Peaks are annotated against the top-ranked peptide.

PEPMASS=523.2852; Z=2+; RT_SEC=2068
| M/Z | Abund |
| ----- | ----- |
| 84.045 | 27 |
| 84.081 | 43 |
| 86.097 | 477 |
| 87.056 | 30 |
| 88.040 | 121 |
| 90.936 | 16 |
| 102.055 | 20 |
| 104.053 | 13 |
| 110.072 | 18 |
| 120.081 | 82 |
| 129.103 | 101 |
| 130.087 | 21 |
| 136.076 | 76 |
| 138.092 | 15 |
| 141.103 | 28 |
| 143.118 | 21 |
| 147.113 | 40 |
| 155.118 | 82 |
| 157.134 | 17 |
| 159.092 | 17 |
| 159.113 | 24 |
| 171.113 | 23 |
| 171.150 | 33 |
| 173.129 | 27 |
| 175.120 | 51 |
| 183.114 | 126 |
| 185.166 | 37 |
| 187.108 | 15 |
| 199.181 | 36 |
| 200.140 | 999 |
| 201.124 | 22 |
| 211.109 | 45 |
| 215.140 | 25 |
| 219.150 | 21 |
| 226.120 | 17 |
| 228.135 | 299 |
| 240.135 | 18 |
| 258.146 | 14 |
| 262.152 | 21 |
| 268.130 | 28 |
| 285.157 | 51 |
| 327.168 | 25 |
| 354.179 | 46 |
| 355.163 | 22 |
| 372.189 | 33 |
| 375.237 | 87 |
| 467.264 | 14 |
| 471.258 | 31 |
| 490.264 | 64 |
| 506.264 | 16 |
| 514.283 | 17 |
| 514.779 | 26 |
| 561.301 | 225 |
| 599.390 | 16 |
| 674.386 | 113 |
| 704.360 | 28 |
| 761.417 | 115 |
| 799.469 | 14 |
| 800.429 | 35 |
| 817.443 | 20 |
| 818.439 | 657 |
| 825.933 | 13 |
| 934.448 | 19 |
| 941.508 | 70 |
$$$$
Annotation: 86.097 [imm L/I] | 87.056 [a1] | 88.040 [imm D] | 143.118 [LG-CO internal] | 171.113 [LG internal] | 173.129 [SI-CO internal] | 175.120 [y1] | 183.114 [SI-H2O internal] | 200.140 [a2] | 201.124 [SI internal] | 211.109 [b2-NH3] | 228.135 [b2] | 240.135 [LGS-H2O internal] | 258.146 [LGS internal] | 262.152 [y2] | 268.130 [b3-NH3] | 285.157 [b3] | 354.179 [b4-H2O] | 355.163 [b4-NH3] | 372.189 [b4] | 375.237 [y3] | 467.264 [b5-H2O] | 490.264 [y4] | 514.283 [prec-H2O++] | 514.779 [prec-NH3++] | 561.301 [y5] | 674.386 [y6] | 761.417 [y7] | 800.429 [y8-H2O] | 818.439 [y8]
Assignment: NLGSIADLSR [very high]
Modifications: none
Intensity explained: 78%
Stretches of unproven order: N1-L2

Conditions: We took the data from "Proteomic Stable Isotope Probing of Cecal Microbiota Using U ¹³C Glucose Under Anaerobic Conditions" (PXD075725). Sample conditions: organism: mouse cecal microbiota; treatment: 100% U-13C glucose labelling; medium: deoxygenated M9 medium with 0.3 g/L sodium thioglycolate; setting: anaerobic incubation. The protease used was trypsin. Fragmentation was carried out by HCD, with Orbitrap Fusion Lumos as the instrument.